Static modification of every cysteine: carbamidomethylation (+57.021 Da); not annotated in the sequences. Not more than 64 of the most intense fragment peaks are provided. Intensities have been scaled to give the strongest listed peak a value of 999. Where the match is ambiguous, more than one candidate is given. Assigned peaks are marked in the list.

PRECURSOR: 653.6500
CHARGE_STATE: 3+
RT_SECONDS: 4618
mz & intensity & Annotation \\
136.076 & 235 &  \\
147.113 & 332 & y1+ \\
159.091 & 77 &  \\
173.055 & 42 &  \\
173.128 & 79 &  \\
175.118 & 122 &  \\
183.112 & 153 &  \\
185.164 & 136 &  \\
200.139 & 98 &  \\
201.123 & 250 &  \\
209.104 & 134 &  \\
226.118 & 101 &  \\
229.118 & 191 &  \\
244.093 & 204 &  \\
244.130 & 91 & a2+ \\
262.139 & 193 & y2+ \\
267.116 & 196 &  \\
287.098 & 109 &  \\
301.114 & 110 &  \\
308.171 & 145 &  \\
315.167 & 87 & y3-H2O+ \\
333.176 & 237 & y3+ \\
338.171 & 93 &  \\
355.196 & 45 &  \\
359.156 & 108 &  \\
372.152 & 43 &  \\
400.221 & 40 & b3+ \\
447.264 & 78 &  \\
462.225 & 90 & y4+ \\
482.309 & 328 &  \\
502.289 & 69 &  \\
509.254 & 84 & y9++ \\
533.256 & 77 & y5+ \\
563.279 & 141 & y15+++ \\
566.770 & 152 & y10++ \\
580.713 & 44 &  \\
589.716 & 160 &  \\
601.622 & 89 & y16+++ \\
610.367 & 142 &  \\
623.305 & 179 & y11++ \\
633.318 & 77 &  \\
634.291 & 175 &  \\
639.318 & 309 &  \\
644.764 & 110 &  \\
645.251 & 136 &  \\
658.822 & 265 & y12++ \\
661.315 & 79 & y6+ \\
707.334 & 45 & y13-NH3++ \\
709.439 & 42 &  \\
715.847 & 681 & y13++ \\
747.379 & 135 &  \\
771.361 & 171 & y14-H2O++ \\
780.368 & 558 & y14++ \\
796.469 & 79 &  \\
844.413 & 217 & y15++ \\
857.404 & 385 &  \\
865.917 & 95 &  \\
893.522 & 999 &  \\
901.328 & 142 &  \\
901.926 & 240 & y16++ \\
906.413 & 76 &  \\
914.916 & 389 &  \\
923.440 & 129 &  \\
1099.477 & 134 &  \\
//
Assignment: (carb)-LDKENAIDRAEQAEADK
Posterior probability: 45%
Not ruled out: (carb)-LDKENALDRAEQAEADK (45%)

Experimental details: The material is from Homo sapiens. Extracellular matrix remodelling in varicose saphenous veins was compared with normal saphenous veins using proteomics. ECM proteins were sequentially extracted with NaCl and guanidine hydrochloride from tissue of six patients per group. Recorded for this sample: material: saphenous vein tissue; clinical group: varicose vein; extract: 4 M guanidine hydrochloride extract. Proteolysis was carried out with trypsin. Fragmentation = HCD.